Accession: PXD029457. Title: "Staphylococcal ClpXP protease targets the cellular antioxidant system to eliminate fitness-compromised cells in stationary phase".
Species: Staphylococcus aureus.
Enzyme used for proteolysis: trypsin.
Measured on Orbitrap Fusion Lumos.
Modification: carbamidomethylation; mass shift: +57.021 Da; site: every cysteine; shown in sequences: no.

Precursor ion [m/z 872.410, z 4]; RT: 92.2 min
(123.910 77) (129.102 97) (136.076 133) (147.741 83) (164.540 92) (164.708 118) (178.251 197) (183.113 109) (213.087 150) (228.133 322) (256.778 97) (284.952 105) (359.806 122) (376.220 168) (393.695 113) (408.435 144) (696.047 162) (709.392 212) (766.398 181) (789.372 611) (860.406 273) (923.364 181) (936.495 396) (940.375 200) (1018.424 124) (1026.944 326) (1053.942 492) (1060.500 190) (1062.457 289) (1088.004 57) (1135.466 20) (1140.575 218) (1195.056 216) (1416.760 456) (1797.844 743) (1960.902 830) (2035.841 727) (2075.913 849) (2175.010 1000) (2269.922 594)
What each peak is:
m/z 376.220: y_3+
m/z 1797.844: y_15+
m/z 1960.902: y_16+
m/z 2175.010: y_18+
m/z 1088.004: y_18++
m/z 129.102: y_1-H2O+
m/z 136.076: Imm-Y
Top hit: AGLPDLNQCETLVDYGNVYHDHEELIDTQK
Conf.: uncertain